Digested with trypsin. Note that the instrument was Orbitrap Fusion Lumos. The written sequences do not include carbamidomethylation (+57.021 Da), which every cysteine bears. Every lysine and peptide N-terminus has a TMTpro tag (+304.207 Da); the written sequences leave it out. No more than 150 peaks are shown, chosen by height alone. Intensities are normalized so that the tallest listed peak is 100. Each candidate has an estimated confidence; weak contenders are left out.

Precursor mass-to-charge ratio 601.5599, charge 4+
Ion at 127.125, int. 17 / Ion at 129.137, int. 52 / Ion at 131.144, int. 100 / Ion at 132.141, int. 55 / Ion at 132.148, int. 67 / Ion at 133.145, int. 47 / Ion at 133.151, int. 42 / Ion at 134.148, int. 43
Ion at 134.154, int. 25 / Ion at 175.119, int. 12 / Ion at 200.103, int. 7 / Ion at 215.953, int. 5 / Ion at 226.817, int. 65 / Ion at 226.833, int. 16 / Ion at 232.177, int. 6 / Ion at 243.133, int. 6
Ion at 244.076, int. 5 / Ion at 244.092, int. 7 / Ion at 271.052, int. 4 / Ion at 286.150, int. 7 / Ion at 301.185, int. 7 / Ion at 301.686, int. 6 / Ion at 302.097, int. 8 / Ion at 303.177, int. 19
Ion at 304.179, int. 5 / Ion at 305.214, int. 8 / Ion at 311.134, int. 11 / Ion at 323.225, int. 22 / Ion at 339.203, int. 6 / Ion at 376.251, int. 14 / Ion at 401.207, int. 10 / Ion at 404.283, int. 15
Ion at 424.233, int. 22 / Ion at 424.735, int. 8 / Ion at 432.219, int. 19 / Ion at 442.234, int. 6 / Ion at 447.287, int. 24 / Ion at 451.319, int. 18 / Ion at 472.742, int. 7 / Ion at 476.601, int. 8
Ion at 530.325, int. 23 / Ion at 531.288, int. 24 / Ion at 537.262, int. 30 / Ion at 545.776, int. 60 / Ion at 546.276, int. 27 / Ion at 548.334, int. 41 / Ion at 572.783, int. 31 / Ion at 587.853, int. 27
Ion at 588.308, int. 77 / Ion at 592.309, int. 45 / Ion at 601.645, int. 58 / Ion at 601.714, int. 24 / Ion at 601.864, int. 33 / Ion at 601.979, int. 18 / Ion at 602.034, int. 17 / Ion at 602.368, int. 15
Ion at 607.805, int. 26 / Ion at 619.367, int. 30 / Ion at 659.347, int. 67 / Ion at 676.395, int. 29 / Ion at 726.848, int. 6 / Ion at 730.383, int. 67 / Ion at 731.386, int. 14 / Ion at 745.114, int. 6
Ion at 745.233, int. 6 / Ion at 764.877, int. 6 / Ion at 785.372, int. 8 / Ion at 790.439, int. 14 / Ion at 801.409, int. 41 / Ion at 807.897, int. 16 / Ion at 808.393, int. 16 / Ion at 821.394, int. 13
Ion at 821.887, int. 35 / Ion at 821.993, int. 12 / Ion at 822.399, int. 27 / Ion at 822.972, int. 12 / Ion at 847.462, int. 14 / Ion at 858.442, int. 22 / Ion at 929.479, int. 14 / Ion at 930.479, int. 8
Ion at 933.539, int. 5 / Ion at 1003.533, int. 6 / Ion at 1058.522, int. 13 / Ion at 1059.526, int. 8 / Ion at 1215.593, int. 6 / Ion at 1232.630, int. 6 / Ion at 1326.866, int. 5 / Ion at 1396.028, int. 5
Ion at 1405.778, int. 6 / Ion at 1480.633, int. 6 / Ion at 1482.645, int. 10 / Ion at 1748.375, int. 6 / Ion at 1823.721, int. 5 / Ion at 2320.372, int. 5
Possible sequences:
1. AATAGNGNEAAIEAQAAGVEQR 99%
Modifications: only the fixed ones
Monoisotopic mass: 2402.2111 Da
Intensity explained: 53%
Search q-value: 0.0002
Measured neutral mass: 2402.210 Da
Order not fixed by the main ion series: N8-A11
Peak identities: {"127.125": "reporter ion", "129.137": "reporter ion", "131.144": "reporter ion", "132.141": "reporter ion", "132.148": "reporter ion", "133.145": "reporter ion", "133.151": "reporter ion", "134.148": "reporter ion", "134.154": "reporter ion", "175.119": "y1", "200.103": "internal-AQ", "243.133": "internal-IE", "244.092": "internal-NE", "286.150": "y2-NH3", "303.177": "y2", "304.179": "y2 iso1", "305.214": "tag ion", "376.251": "b1", "432.219": "y3", "447.287": "b2", "530.325": "b3-H2O", "531.288": "y4", "548.334": "b3", "588.308": "y5", "619.367": "b4", "659.347": "y6", "676.395": "b5", "730.383": "y7", "731.386": "y7 iso1", "790.439": "b6", "847.462": "b7", "858.442": "y8", "929.479": "y9", "930.479": "y9 iso1", "1058.522": "y10", "1059.526": "y10 iso1", "1215.593": "b11-NH3", "1232.630": "b11"}